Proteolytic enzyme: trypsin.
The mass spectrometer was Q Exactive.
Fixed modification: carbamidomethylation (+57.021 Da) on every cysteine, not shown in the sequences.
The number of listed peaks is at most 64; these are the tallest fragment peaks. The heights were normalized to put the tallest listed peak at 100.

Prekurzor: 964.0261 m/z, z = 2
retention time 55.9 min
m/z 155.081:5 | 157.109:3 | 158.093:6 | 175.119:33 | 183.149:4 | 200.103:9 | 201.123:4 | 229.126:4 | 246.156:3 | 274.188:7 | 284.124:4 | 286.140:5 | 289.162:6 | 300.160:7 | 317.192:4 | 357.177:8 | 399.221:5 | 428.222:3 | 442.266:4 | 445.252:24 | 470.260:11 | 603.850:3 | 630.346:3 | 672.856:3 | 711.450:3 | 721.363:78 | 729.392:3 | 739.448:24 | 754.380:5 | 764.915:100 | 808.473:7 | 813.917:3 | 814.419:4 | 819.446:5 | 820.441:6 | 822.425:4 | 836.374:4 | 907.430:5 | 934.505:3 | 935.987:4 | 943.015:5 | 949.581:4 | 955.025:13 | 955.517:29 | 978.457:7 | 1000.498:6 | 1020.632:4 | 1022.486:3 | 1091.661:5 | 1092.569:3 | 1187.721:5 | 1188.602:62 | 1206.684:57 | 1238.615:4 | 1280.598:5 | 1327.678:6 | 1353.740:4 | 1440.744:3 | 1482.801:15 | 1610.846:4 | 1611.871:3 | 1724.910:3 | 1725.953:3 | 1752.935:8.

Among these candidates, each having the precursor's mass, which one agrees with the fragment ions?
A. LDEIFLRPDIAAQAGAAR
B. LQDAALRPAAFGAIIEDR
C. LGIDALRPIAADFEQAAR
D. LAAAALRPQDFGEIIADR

The answer is C, LGIDALRPIAADFEQAAR. How many b and y ions match? 7 for A, 5 for B, 25 for C and 3 for D.

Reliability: secure
Marked peaks: 157.11: y1-18, 158.09: y1-17, 175.12: y1, 200.10: int QA, 229.13: y2-17, 246.16: y2, 286.14: int GID, 317.19: y3, 357.18: int GIDA, 399.22: b4, 428.22: y4-17, 442.27: a5, 445.25: y4, 470.26: b5, 603.85: b12^2+, 672.86: y12^2+, 711.45: a7, 721.36: y6, 729.39: y13^2+, 739.45: b7, 764.92: y14^2+, 813.92: y15-17^2+, 814.42: y15-17^2+ 13C, 822.43: y15^2+, 836.37: y7, 907.43: y8, 949.58: b9, 955.03: precursor-18^2+, 955.52: precursor-17^2+, 978.46: y9, 1020.63: b10, 1091.66: b11, 1188.60: y11, 1206.68: b12, 1327.68: y12-17, 1353.74: b13, 1440.74: y13-17, 1482.80: b14, 1610.85: b15, 1752.94: b17